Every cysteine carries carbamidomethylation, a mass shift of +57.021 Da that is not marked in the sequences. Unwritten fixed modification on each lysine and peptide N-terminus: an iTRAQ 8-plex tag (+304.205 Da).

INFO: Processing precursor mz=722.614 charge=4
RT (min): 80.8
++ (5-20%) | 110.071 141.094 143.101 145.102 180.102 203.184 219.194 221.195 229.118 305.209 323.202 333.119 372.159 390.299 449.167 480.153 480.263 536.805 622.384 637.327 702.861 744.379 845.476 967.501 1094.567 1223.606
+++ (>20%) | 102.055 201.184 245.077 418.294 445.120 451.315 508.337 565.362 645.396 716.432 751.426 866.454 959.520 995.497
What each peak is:
Imm-E: 102.06
Imm-H: 110.07
internal EV: 229.12
internal ED: 245.08
whole tag: 305.21
y3++: 323.20
internal NW[Dioxidation]: 333.12
a1: 390.30
b1: 418.29
internal FGED: 449.17
y1: 451.32
internal M[Oxidation]NW[Dioxidation]: 480.15
y6++: 480.26
y2: 508.34
y7++: 536.81
b2: 565.36
b3: 622.38
y8-NH3++: 637.33
y3: 645.40
y9++: 702.86
y4: 716.43
b4: 751.43
y5: 845.48
b5: 866.45
y6: 959.52
a6: 967.50
b6: 995.50
b7: 1094.57
b8: 1223.61
Sequences that fit:
* IFGEDEVELM[Oxidation]NW[Dioxidation]LNEAHGK 85%
Mods: oxidation on M10 and dioxidation on W12 | Molecular formula: C113[13C]14H195N31[15N]2O41S | Theoretical neutral mass: 2886.4319 Da | Share of listed intensity explained: 82% | Cleavages seen: 16 of 18 | From protein: Dystonin (Dst, A0A8I5ZQD4) | Observed mass: 2886.427 Da | Residues whose order the peaks leave open: L9-M10, N11-W12

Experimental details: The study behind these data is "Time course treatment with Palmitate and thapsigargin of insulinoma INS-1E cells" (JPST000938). Origin (species): Rattus rattus. The sample: material: INS-1E insulinoma cells; strain: INS-1E. Proteins were subjected to digestion with trypsin. These are HCD spectra acquired on LTQ Orbitrap Velos.